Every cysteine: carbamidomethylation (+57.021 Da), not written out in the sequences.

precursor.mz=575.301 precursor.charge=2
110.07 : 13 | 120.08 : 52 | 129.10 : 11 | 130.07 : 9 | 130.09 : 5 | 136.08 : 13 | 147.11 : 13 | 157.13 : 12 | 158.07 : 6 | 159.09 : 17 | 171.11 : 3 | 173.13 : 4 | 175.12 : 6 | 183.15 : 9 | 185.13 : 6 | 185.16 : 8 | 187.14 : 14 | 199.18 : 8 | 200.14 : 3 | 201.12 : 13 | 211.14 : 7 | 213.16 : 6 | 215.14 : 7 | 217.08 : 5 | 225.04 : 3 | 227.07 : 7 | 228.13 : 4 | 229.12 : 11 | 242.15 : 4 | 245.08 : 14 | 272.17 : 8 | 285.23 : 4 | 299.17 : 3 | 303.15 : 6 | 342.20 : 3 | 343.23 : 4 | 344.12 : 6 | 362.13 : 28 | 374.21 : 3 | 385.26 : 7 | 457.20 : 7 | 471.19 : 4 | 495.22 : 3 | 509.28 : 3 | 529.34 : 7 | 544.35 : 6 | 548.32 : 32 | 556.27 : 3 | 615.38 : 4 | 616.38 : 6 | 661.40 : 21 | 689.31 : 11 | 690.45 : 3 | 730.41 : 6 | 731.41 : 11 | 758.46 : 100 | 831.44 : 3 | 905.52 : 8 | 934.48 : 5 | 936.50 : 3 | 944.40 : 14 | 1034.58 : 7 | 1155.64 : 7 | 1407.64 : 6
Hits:
1. EDFPLYLPR	0.99
Elemental formula: C55H80N12O15 | Matched intensity: 46% | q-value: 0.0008 | Measured neutral mass: 1148.587 Da
Labelled peaks: 758.46 = y6, 120.08 = immonium F, 548.32 = y4, 661.40 = y5, 245.08 = b2, 136.08 = immonium Y, 183.15 = PL-CO internal, 905.52 = y7, 272.17 = y2, 385.26 = y3, 227.07 = b2-H2O, 211.14 = PL internal, 175.12 = y1, 217.08 = a2, 471.19 = b4-H2O, 374.21 = PLY internal

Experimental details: Proteolysis was carried out with trypsin. The instrument in this experiment was Orbitrap Exploris 480.